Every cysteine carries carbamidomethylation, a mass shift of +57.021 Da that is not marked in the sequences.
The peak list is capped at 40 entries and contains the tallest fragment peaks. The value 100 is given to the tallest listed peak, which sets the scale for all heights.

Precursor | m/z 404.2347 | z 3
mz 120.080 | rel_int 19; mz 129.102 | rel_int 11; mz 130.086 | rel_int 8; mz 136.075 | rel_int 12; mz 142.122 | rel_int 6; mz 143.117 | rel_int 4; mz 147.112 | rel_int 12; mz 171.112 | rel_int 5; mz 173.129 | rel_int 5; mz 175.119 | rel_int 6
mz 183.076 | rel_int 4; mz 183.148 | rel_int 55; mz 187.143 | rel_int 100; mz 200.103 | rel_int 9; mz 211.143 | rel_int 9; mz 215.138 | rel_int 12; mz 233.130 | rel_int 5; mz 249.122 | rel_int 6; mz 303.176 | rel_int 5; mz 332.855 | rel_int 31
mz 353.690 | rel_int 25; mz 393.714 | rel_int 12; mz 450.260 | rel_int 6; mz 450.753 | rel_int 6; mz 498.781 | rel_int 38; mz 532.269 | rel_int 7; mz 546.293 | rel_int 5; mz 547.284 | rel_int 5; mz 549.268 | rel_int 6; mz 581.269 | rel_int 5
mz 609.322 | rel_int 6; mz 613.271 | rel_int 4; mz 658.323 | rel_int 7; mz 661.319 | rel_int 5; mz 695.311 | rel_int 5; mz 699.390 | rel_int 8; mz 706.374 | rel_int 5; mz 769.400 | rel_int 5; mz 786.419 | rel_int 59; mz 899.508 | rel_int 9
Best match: TIPISNARPNK, probability 0.99
Modifications: none
Formula: C52H91N17O16
Theoretical neutral mass: 1209.6830 Da
Intensity explained: 69%
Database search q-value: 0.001
Source protein: 10-formyltetrahydrofolate dehydrogenase (alh-3, G5ECV9)
Taxon: Caenorhabditis elegans
Fragment ions: 129.102 (y(1)-H2O) | 130.086 (y(1)-NH3) | 147.112 (y(1)) | 183.148 (internal-IP-CO) | 187.143 (a(2)) | 211.143 (internal-IP) | 215.138 (b(2)) | 332.855 (y(9)+++) | 393.714 (y(7)++) | 450.260 (y(8)++) | 498.781 (y(9)++) | 609.322 (b(6)-NH3) | 699.390 (y(6)) | 769.400 (y(7)-NH3) | 786.419 (y(7)) | 899.508 (y(8))

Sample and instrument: This sample is of Caenorhabditis elegans origin. The sample: material: embryos; treatment: heat stress (26 °C); extract: GFP-Trap immunoprecipitation. Peptides were generated by digestion with trypsin. Measured on Orbitrap Exploris 480 (HCD).